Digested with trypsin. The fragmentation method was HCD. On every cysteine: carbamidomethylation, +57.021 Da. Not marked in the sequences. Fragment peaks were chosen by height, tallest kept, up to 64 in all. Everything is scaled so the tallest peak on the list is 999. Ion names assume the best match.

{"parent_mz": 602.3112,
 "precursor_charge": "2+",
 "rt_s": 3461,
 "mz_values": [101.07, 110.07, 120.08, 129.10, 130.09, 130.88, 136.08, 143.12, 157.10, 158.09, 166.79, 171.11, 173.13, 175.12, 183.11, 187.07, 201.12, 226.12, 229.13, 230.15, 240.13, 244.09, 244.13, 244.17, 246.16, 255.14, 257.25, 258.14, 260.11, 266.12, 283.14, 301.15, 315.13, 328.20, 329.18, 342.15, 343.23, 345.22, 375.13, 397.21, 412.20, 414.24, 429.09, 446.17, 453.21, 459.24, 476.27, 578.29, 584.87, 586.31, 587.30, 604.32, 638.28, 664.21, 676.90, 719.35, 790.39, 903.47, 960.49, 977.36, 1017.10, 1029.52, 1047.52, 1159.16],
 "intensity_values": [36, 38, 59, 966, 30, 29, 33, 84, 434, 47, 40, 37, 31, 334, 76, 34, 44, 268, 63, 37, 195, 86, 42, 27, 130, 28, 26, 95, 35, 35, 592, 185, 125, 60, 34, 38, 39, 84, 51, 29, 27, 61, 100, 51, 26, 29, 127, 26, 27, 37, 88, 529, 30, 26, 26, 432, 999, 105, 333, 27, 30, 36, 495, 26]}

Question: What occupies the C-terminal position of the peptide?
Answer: It is arginine (R).

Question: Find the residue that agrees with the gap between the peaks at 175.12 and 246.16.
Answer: With a residue mass of 71.04, alanine (A) matches the gap of 71.04.

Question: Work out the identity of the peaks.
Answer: y1 +R = 175.12; y2 +A = 246.16; y3 +V = 345.22; y4 +M = 476.27; y5 +Q = 604.32; y6 +D = 719.35; y7 +A = 790.39; y8 +L = 903.47; y9 +G = 960.49; y10 +S = 1047.52; b1 +(+43.01)-L = 157.10; b2 +S = 244.13; b3 +G = 301.15; b4 +L = 414.24; y1-17 = 158.09; y2-17 = 229.13; y3-17 = 328.20; y4-17 = 459.24; y5-17 = 587.30; b2-18 = 226.12; b3-18 = 283.14; a1 = 129.10; int GL-28 = 143.12; int GL = 171.11; int AD = 187.07; int SGL-18 = 240.13; int DQ = 244.09; int SGL = 258.14; int QM = 260.11; int ADQ = 315.13; int SGLA = 329.18; int DQM = 375.13; int ADQM = 446.17; immonium Q = 101.07

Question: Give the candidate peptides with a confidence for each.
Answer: (+43.01)-LSGLADQMVAR
Assignment confidence: high, 99%

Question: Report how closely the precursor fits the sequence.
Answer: A theoretical m/z of 602.3112 puts the error at +0.1 ppm.

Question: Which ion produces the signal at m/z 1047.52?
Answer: m/z 1047.52 = y10; the last 10 residues (SGLADQMVAR), charge 1+.